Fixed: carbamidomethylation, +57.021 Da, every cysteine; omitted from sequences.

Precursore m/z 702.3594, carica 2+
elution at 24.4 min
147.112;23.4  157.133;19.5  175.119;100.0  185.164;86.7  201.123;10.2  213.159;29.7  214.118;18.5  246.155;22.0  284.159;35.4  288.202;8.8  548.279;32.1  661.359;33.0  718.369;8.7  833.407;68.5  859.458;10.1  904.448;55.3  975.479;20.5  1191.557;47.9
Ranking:
  VIDTAAGDLGSSAAR: confident, 99%
Modifications: none
Formula: C57H98N18O23
Monoisotopic mass: 1402.7052 Da
Matched intensity: 79%
Bonds covered: 8 of 14
Peaks accounted for: y1 = 175.119; a2 = 185.164; b2 = 213.159; y2 = 246.155; y6 = 548.279; y7 = 661.359; y9 = 833.407; y10 = 904.448; y11 = 975.479; y13 = 1191.557

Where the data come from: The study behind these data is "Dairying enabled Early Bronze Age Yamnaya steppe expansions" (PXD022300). Ancient dental calculus from individuals of the western Eurasian steppe, from the Eneolithic to the Late Bronze Age, was analysed by shotgun palaeoproteomics. The aim was to detect dietary milk proteins and their animal source, and to test whether dairying began at the start of the Early Bronze Age. Each run is one individual's calculus extract. Sample details: organism: Homo sapiens; material: dental calculus (ancient). The peptides result from digestion with trypsin. Instrument for these spectra: Q Exactive HF.